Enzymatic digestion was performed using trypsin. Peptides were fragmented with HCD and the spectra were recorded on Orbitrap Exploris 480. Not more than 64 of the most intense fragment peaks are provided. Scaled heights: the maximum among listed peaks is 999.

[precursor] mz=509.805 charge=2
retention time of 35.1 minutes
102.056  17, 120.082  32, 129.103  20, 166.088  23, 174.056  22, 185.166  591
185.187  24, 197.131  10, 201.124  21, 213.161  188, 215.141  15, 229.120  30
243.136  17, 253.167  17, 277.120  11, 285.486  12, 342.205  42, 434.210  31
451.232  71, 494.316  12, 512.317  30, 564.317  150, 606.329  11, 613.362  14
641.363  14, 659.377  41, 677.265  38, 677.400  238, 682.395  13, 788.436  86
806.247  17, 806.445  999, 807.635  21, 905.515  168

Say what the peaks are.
{"166.088": "y1", "451.232": "y3", "564.317": "y4", "677.400": "y5", "806.445": "y6", "905.515": "y7", "213.161": "b2", "342.205": "b3", "277.120": "y2-H2O", "434.210": "y3-NH3", "788.436": "y6-H2O", "185.166": "a2", "201.124": "internal-VE-CO", "215.141": "internal-EL-CO", "229.120": "internal-VE", "243.136": "internal-EL", "102.056": "immonium E", "120.082": "immonium F"}

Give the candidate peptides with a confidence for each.
LVELIREF
Probability correct: 99%
Not ruled out: none found

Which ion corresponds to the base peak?
m/z 806.445 represents y6, namely the last 6 residues (ELIREF), charge 1+.

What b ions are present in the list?
b2 and b3.